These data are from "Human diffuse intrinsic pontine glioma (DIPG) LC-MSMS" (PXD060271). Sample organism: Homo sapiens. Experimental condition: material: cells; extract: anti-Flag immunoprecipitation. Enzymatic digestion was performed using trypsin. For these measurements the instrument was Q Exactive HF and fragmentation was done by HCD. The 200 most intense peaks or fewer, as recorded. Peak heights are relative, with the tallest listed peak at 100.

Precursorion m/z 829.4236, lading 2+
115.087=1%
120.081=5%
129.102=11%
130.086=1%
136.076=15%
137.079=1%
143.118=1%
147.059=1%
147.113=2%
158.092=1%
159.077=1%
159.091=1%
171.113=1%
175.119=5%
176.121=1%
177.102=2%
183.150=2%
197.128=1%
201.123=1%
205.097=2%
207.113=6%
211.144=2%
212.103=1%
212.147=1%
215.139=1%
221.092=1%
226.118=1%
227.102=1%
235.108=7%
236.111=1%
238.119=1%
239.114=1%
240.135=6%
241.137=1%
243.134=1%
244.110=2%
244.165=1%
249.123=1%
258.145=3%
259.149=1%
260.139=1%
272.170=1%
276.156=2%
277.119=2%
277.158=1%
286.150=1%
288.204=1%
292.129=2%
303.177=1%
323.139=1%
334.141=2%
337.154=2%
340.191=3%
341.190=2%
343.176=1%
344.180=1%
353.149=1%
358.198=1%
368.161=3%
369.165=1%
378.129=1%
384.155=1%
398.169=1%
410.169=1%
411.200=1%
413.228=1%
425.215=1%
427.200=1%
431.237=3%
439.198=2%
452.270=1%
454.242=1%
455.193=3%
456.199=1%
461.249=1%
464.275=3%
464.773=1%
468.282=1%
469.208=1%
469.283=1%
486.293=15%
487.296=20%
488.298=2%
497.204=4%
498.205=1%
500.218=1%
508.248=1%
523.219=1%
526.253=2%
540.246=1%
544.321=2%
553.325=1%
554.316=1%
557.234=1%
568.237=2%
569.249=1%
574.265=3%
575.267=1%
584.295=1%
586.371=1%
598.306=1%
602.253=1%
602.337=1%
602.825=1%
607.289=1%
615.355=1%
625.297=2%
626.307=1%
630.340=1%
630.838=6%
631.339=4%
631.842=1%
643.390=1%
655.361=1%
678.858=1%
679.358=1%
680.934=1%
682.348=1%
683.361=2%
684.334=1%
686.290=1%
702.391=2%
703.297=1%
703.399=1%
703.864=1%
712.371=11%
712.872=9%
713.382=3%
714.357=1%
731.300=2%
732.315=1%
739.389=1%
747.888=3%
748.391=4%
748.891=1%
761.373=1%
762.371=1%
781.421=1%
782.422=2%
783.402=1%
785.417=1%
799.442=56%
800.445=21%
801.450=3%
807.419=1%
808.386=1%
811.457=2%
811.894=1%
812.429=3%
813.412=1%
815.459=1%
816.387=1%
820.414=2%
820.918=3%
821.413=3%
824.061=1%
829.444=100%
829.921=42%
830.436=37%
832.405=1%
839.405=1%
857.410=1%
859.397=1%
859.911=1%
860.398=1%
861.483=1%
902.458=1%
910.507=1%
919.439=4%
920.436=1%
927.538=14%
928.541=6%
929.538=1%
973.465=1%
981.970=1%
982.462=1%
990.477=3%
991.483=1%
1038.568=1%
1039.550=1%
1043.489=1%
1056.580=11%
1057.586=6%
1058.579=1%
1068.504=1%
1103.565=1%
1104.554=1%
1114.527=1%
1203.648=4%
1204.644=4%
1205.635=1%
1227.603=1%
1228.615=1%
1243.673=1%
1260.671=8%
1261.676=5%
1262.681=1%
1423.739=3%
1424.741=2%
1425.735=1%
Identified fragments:
| m/z | ion |
|---|---|
| 175.119 | y1 |
| 303.177 | y2 |
| 431.237 | y3 |
| 544.321 | y4 |
| 615.355 | y5 |
| 702.391 | y6 |
| 799.442 | y7 |
| 927.538 | y8 |
| 464.275 | y8(2+) |
| 1056.580 | y9 |
| 1203.648 | y10 |
| 1260.671 | y11 |
| 630.838 | y11(2+) |
| 1423.739 | y12 |
| 712.371 | y12(2+) |
| 747.888 | y13(2+) |
| 235.108 | b2 |
| 398.169 | b3 |
| 455.193 | b4 |
| 731.300 | b6 |
| 859.397 | b7 |
| 1043.489 | b9 |
| 1114.527 | b10 |
| 1227.603 | b11 |
| 158.092 | y1-17 |
| 286.150 | y2-17 |
| 413.228 | y3-18 |
| 782.422 | y7-17 |
| 910.507 | y8-17 |
| 1038.568 | y9-18 |
| 1039.550 | y9-17 |
| 703.864 | y12-17(2+) |
| 207.113 | a2 |
| 427.200 | a4 |
| 820.414 | precursor-18(2+) |
| 159.077 | int. SA |
| 177.102 | int. GF-28 |
| 205.097 | int. GF |
| 221.092 | int. YG |
| 240.135 | int. EK-18 |
| 249.123 | int. FE-28 |
| 258.145 | int. EK |
| 277.119 | int. FE |
| 292.129 | int. AYG |
| 334.141 | int. GFE |
| 368.161 | int. YGF |
| 439.198 | int. AYGF |
| 497.204 | int. YGFE |
| 120.081 | imm F |
| 136.076 | imm Y |
| 137.079 | imm Y M+1 |
| 176.121 | y1 M+1 |
| 236.111 | b2 M+1 |
| 241.137 | int. EK-18 M+1 |
| 259.149 | int. EK M+1 |
| 369.165 | int. YGF M+1 |
| 456.199 | b4 M+1 |
| 464.773 | y8(2+) M+1 |
| 498.205 | int. YGFE M+1 |
| 631.339 | y11(2+) M+1 |
| 631.842 | y11(2+) M+2 |
| 703.399 | y6 M+1 |
| 712.872 | y12(2+) M+1 |
| 748.391 | y13(2+) M+1 |
| 748.891 | y13(2+) M+2 |
| 800.445 | y7 M+1 |
| 801.450 | y7 M+2 |
| 820.918 | precursor-18(2+) M+1 |
| 821.413 | precursor-18(2+) M+2 |
| 860.398 | b7 M+1 |
| 928.541 | y8 M+1 |
| 929.538 | y8 M+2 |
| 1057.586 | y9 M+1 |
| 1204.644 | y10 M+1 |
| 1228.615 | b11 M+1 |
| 1261.676 | y11 M+1 |
| 1262.681 | y11 M+2 |
| 1424.741 | y12 M+1 |
| 1425.735 | y12 M+2 |
Peptide candidates:
* YAYGFEKPSAIQQR (confidence 99%)
Chemical formula: C76H112N20O22
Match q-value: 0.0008
Cleavage: one end was not made by the enzyme